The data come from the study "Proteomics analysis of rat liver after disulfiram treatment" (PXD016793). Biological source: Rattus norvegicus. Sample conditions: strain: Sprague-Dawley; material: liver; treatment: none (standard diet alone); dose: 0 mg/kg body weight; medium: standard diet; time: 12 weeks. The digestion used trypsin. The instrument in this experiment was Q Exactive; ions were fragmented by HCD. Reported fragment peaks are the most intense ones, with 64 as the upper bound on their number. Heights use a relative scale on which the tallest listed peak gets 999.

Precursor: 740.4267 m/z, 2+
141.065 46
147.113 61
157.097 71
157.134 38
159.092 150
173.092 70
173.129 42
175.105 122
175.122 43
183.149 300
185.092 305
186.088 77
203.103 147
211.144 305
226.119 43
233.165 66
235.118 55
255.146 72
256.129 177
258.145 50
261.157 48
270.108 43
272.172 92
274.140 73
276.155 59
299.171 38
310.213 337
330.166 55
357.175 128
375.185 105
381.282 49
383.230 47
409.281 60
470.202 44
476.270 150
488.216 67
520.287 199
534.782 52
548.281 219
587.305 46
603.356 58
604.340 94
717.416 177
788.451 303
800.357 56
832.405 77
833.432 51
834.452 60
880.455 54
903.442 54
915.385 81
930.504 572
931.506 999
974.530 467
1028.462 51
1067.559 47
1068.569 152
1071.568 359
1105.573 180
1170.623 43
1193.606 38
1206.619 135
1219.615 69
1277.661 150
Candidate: PIVVPGDVIVSAEGK
Chance of being right: 55%
Also possible: another sequence or form (prob. 45%)
Measured neutral mass: 1478.839 Da
Peak annotations: 147.113 [y1] | 183.149 [a2] | 211.144 [b2] | 258.145 [VSA internal] | 270.108 [PGD internal] | 310.213 [b3] | 409.281 [b4] | 1071.568 [y11]